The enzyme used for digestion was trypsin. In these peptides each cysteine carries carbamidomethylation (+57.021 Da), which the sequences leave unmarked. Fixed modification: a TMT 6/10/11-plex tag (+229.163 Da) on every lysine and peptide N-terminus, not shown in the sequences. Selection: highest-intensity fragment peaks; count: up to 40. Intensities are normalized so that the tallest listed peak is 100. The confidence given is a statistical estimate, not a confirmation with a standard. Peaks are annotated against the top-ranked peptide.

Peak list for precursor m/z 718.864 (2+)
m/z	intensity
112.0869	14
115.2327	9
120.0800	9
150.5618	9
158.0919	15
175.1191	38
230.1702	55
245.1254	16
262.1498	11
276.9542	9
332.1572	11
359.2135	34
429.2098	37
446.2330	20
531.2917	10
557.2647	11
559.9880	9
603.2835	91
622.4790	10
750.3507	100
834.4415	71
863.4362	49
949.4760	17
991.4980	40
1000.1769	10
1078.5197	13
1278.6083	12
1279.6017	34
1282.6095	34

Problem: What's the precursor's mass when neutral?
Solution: (m/z − 1.00728) × 2 = 1435.713 Da.

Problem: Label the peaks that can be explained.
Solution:
750.3507: b4
603.2835: b3
834.4415: y7
230.1702: intact tag
863.4362: b5
991.4980: b6
175.1191: y1
429.2098: y4-NH3
359.2135: b1
446.2330: y4
949.4760: y8
245.1254: y2-NH3
158.0919: y1-NH3
112.0869: immonium R-NH3
1078.5197: y9
332.1572: y3-NH3
262.1498: y2
557.2647: y5-NH3
120.0800: immonium F

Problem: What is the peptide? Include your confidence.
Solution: EEDFIQPSSR
Estimated confidence: 99%

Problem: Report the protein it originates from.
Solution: Protein-tyrosine kinase 2-beta (PTK2B, Q14289), residues 781 to 790.

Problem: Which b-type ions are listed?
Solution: b1, b3, b4, b5 and b6.

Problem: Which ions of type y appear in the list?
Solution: y1, y2, y4, y7, y8 and y9.

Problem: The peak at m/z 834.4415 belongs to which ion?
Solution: m/z 834.4415: y7, the last 7 residues (FIQPSSR), charge 1+.